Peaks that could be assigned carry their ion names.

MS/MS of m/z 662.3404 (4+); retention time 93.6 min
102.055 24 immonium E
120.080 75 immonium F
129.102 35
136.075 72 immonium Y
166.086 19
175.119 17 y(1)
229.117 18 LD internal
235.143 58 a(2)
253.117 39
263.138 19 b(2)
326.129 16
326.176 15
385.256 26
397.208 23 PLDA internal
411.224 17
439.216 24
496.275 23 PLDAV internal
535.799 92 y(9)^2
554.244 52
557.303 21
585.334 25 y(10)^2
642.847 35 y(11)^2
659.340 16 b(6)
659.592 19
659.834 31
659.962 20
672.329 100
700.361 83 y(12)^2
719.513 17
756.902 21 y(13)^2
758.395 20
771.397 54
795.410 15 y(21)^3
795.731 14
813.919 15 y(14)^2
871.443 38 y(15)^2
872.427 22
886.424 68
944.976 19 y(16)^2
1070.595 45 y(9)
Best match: VYPLDAVFDNLDDVPEDIKANKR
Certainty: 0.99
Mods: none
Molecular formula: C118H184N30O39
Monoisotopic mass: 2645.3337 Da
Precursor mass error: -0.5 ppm
Share of listed intensity explained: 54%
Cleavages seen: 11 of 22
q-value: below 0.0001
Observed mass: 2645.332 Da
Order not fixed by the main ion series: V1-Y2, P3-A6, P15-K22

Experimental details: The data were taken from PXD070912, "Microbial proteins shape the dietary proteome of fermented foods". Sample conditions: material: tempeh; extract: SDS lysate, S-Trap tryptic peptides. Protein digestion was performed with trypsin. Fragment spectra were generated by HCD and measured on Orbitrap Exploris 480.